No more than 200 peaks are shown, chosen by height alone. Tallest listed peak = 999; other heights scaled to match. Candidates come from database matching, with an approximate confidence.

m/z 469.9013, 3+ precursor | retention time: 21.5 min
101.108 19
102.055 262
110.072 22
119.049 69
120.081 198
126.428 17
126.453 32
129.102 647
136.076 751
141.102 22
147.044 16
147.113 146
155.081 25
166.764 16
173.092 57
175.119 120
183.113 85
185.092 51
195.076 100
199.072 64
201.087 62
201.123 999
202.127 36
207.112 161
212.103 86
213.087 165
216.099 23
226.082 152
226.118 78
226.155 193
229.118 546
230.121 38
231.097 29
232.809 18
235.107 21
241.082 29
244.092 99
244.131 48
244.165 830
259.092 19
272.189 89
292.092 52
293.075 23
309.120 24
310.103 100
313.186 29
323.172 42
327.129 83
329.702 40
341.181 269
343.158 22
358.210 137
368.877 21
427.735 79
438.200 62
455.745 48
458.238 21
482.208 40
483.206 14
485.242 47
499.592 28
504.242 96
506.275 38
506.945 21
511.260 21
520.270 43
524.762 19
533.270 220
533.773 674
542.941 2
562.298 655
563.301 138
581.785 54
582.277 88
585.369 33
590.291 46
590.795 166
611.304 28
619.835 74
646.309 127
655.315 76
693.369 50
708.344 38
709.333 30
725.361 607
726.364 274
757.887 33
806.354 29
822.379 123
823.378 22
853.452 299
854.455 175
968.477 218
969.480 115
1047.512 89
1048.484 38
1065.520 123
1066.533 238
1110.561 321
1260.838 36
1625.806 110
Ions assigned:
147.11	y1
244.17	y2
358.21	y3
562.30	y5
725.36	y6
853.45	y7
968.48	y8
1065.52	y9
533.27	y9++
590.29	y10++
229.12	b2
343.16	b3
129.10	y1-H2O
226.16	y2-H2O
341.18	y3-NH3
708.34	y6-NH3
1047.51	y9-H2O
524.76	y9-NH3++
581.79	y10-NH3++
646.31	y11-NH3++
201.12	a2
185.09	int. PD-CO
212.10	int. NP
213.09	int. PD
216.10	int. EN-CO
226.08	int. EN-H2O
244.09	int. EN
327.13	int. NPD
504.24	int. PDKY
101.11	K immonium
102.06	E immonium
120.08	F immonium
136.08	Y immonium
202.13	a2 13C
230.12	b2 13C
563.30	y5 13C
726.36	y6 13C
854.46	y7 13C
969.48	y8 13C
Suggested sequence: VENPDKYGFNPK
How sure: 0.99
Molecular formula: C64H94N16O20
Backbone bonds with an ion: 9 of 11
Protein match: U-box domain-containing protein (SMACR_04077, A0A8S8ZK50)
Protein positions: 908-919
Taxon: Sordaria macrospora
Observed mass: 1406.682 Da

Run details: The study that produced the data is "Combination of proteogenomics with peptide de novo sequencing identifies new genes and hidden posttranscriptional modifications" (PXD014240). Source organism: Sordaria macrospora. Sample conditions: strain: R19027 (wild type); genotype: wild type; genome: PRJNA391581; material: mycelium; time: 7 days; medium: BMM liquid medium; method: trypsin digestion, pH 8. Protein cleavage by trypsin.